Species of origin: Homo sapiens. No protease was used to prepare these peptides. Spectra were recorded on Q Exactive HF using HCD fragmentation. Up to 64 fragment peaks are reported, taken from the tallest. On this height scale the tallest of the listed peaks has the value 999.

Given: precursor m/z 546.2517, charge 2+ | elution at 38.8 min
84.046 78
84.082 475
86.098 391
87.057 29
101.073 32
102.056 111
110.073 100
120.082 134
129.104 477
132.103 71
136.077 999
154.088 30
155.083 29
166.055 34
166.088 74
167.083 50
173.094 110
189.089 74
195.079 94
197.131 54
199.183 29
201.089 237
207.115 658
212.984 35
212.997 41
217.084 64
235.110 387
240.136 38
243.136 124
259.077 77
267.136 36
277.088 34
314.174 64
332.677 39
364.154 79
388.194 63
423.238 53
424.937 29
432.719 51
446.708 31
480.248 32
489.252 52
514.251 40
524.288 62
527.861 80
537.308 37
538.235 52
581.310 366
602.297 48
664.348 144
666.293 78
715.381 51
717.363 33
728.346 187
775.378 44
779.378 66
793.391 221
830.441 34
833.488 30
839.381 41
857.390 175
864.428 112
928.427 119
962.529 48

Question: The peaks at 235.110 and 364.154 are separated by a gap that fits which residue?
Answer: Measured gap 129.044 versus residue mass 129.043: a match to glutamate (E).

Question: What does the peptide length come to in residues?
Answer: 9 residues in total.

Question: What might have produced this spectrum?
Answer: YAEM[+15.9949]GTRTF, probability 0.99

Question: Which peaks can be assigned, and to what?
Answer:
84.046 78 immonium E-H2O
84.082 475 ?
86.098 391 ?
87.057 29 ?
101.073 32 ?
102.056 111 immonium E
110.073 100 ?
120.082 134 immonium F
129.104 477 ?
132.103 71 ?
136.077 999 immonium Y
154.088 30 ?
155.083 29 ?
166.055 34 ?
166.088 74 y(1)
167.083 50 ?
173.094 110 int(AE-CO)
189.089 74 ?
195.079 94 ?
197.131 54 ?
199.183 29 ?
201.089 237 int(AE)
207.115 658 a(2)
212.984 35 ?
212.997 41 ?
217.084 64 ?
235.110 387 b(2)
240.136 38 ?
243.136 124 ?
259.077 77 int(EM[+15.9949]-H2O)
267.136 36 y(2)
277.088 34 int(EM[+15.9949])
314.174 64 ?
332.677 39 ?
364.154 79 b(3)
388.194 63 ?
423.238 53 y(3)
424.937 29 ?
432.719 51 ?
446.708 31 ?
480.248 32 ?
489.252 52 ?
514.251 40 precursor-CH4SO++
524.288 62 y(4)
527.861 80 ?
537.308 37 ?
538.235 52 ?
581.310 366 y(5)
602.297 48 ?
664.348 144 y(6)-CH4SO
666.293 78 ?
715.381 51 ?
717.363 33 ?
728.346 187 y(6)
775.378 44 ?
779.378 66 ?
793.391 221 y(7)-CH4SO
830.441 34 ?
833.488 30 ?
839.381 41 y(7)-H2O
857.390 175 y(7)
864.428 112 y(8)-CH4SO
928.427 119 y(8)
962.529 48 ?

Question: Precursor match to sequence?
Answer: m/z calculated: 546.2449. Resulting error: +12.4 ppm.

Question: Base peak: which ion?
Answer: For m/z 136.077, the assignment is immonium Y: the immonium ion of tyrosine.

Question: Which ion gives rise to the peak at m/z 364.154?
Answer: The annotation at m/z 364.154 is b(3), which stands for the first 3 residues (YAE), charge 1+.

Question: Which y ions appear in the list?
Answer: y1, y2, y3, y4, y5, y6, y7 and y8.